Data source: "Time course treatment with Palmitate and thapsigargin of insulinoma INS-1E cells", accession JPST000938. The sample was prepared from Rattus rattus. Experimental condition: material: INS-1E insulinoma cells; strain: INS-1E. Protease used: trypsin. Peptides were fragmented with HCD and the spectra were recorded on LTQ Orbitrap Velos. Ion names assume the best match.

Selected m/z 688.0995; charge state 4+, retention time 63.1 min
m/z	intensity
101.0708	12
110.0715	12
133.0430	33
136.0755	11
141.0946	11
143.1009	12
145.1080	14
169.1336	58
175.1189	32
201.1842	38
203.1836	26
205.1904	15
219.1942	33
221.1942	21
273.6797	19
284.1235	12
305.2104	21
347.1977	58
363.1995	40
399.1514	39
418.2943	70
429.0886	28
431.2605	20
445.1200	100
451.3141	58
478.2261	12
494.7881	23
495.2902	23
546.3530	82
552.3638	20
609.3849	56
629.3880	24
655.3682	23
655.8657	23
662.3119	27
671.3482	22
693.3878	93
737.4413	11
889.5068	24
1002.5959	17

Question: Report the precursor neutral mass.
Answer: 2748.369 Da, obtained as 4 × (m/z − 1.00728).

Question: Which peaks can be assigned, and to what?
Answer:
* 693.3878 = b3
* 546.3530 = b2
* 418.2943 = b1
* 451.3141 = y1
* 609.3849 = y3
* 399.1514 = internal-PADD
* 133.0430 = C(cam) immonium
* 629.3880 = b3-CH4SO
* 889.5068 = b5
* 305.2104 = cleaved tag
* 552.3638 = y2
* 1002.5959 = b6
* 101.0708 = Q immonium
* 284.1235 = internal-PAD
* 737.4413 = y4

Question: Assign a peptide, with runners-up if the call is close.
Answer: [iTRAQ8plex]-LQM[Oxidation]PVLGM[Oxidation]TPADDFC[Carbamidomethyl]QGTK[iTRAQ8plex], probability 0.99